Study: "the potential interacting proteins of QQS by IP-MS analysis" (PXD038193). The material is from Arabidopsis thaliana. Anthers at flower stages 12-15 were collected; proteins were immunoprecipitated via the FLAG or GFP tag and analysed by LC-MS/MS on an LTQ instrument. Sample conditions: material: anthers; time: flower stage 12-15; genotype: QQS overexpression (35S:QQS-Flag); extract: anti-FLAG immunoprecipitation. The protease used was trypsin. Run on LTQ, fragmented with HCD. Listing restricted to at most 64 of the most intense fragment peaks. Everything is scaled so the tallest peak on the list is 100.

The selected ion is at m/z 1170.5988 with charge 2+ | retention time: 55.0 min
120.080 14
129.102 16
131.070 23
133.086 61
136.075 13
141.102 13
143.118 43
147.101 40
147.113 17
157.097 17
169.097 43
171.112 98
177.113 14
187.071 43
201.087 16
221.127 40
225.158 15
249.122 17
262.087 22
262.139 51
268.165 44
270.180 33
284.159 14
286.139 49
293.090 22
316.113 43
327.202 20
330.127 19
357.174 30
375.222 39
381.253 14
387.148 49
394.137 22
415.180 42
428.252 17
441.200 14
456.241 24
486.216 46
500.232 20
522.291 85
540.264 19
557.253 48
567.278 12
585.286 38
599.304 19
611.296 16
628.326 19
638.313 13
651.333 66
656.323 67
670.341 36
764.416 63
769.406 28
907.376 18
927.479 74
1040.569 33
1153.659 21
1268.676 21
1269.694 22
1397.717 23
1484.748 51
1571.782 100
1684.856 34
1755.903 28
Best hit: AVVGEEALSSEDLLYLEFLDK, probability 0.99
Mods: none; Monoisotopic mass: 2339.1784 Da; Precursor mass error: +2.0 ppm; Backbone bonds with an ion: 18 of 20; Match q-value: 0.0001
Fragment matches:
120.080  immonium F
129.102  y1-H2O
136.075  immonium Y
143.118  a2
147.113  y1
157.097  internal VG
171.112  b2
187.071  internal GE
201.087  internal EA
262.139  y2
270.180  b3
286.139  internal VGE
316.113  internal GEE
327.202  b4
330.127  internal EEA
375.222  y3
387.148  internal GEEA
415.180  internal VGEE
428.252  a5
456.241  b5
522.291  y4
567.278  b6-H2O
585.286  b6
628.326  a7
638.313  b7-H2O
651.333  y5
656.323  b7
764.416  y6
769.406  b8
927.479  y7
1040.569  y8
1268.676  y10
1397.717  y11
1484.748  y12
1571.782  y13
1684.856  y14
1755.903  y15